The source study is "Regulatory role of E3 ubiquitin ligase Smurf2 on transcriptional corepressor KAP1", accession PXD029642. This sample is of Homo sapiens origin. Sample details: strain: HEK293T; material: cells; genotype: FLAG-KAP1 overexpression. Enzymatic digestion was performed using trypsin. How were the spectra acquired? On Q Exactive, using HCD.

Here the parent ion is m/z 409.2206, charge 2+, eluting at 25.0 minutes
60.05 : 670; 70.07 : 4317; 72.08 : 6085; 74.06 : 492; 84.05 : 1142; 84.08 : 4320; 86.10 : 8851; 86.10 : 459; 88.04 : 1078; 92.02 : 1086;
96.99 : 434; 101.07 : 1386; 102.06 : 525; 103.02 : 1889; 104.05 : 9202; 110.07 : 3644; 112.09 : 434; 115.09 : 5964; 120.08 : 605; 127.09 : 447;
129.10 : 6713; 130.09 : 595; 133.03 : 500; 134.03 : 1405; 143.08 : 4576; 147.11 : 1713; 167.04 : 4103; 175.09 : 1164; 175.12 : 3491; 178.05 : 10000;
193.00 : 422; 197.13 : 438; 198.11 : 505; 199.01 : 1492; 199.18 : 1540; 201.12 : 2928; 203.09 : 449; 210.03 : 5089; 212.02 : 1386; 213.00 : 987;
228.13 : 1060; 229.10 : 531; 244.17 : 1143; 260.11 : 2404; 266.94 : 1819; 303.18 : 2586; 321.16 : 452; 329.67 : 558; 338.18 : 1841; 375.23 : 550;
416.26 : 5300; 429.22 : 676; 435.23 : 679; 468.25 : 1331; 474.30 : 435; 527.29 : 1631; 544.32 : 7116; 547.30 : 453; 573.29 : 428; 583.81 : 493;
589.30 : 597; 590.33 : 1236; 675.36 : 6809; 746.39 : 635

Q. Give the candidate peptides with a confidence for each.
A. AAMQIQR (99%)

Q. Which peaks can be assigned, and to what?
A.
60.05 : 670 [n/a]; 70.07 : 4317 [n/a]; 72.08 : 6085 [n/a]; 74.06 : 492 [n/a]; 84.05 : 1142 [imm Q-17]; 84.08 : 4320 [n/a]; 86.10 : 8851 [imm L/I]; 86.10 : 459 [n/a]; 88.04 : 1078 [n/a]; 92.02 : 1086 [n/a];
96.99 : 434 [n/a]; 101.07 : 1386 [imm Q]; 102.06 : 525 [n/a]; 103.02 : 1889 [n/a]; 104.05 : 9202 [imm M]; 110.07 : 3644 [n/a]; 112.09 : 434 [imm R-17]; 115.09 : 5964 [a2]; 120.08 : 605 [n/a]; 127.09 : 447 [n/a];
129.10 : 6713 [n/a]; 130.09 : 595 [n/a]; 133.03 : 500 [n/a]; 134.03 : 1405 [n/a]; 143.08 : 4576 [b2]; 147.11 : 1713 [n/a]; 167.04 : 4103 [n/a]; 175.09 : 1164 [internal AM-28]; 175.12 : 3491 [y1]; 178.05 : 10000 [n/a];
193.00 : 422 [n/a]; 197.13 : 438 [n/a]; 198.11 : 505 [n/a]; 199.01 : 1492 [n/a]; 199.18 : 1540 [n/a]; 201.12 : 2928 [n/a]; 203.09 : 449 [internal AM]; 210.03 : 5089 [n/a]; 212.02 : 1386 [n/a]; 213.00 : 987 [n/a];
228.13 : 1060 [n/a]; 229.10 : 531 [n/a]; 244.17 : 1143 [n/a]; 260.11 : 2404 [internal MQ]; 266.94 : 1819 [n/a]; 303.18 : 2586 [y2]; 321.16 : 452 [n/a]; 329.67 : 558 [y5-17^2]; 338.18 : 1841 [y5^2]; 375.23 : 550 [n/a];
416.26 : 5300 [y3]; 429.22 : 676 [n/a]; 435.23 : 679 [n/a]; 468.25 : 1331 [n/a]; 474.30 : 435 [n/a]; 527.29 : 1631 [y4-17]; 544.32 : 7116 [y4]; 547.30 : 453 [n/a]; 573.29 : 428 [n/a]; 583.81 : 493 [n/a];
589.30 : 597 [n/a]; 590.33 : 1236 [n/a]; 675.36 : 6809 [y5]; 746.39 : 635 [y6]

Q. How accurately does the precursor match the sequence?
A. The mass error is -1.2 ppm, as the calculated m/z is 409.2211.

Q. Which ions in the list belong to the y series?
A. y1, y2, y3, y4, y5 and y6.

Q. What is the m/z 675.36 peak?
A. It is y5 at m/z 675.36: the last 5 residues (MQIQR), charge 1+.

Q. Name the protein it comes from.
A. Zinc finger protein 333 (ZNF333, Q96JL9), residues 145 to 151.